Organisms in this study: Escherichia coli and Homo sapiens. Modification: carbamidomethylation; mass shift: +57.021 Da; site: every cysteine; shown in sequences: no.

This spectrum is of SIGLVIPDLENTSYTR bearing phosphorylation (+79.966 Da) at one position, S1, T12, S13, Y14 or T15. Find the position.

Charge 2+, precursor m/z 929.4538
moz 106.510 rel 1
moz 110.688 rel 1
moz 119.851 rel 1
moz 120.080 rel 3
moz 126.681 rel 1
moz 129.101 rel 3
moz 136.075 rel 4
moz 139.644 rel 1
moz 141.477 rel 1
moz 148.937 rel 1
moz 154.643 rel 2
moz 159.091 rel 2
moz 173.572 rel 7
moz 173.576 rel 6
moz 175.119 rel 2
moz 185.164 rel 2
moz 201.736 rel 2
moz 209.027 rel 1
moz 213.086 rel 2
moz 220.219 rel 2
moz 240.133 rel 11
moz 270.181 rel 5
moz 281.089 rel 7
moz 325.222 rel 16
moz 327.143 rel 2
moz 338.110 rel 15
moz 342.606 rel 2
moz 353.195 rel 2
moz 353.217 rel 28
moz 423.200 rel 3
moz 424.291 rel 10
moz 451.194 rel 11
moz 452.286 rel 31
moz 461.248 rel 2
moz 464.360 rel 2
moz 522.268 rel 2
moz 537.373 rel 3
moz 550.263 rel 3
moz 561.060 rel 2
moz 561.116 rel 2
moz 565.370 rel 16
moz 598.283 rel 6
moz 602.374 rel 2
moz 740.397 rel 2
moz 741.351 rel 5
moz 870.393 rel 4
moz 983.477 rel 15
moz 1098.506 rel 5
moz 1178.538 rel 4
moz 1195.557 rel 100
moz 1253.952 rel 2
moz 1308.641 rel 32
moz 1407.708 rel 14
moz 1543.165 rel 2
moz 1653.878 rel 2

On the basis of y8 at 983.477, y10 at 1195.557 and y11 at 1308.641, the site that fits is S1, not T12. A fit to y8 at 983.477, y10 at 1195.557 and y11 at 1308.641 is obtained with S1 and not with S13. The observation of y8 at 983.477, y10 at 1195.557 and y11 at 1308.641 is consistent with S1 and inconsistent with Y14. With the modification at S1, the peptide reads S[+79.9663]IGLVIPDLENTSYTR.

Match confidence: firm, 99%
Fragment ions:
175.119: y1
741.351: y6
870.393: y7
983.477: y8
1098.506: y9
1195.557: y10
598.283: y10++
1308.641: y11
1407.708: y12
281.089: b2
338.110: b3
451.194: b4
550.263: b5
1178.538: y10-NH3
240.133: b3-H3PO4
353.217: b4-H3PO4
452.286: b5-H3PO4
565.370: b6-H3PO4
423.200: a4
522.268: a5
213.086: internal PD
270.181: internal GLV
136.075: Y immonium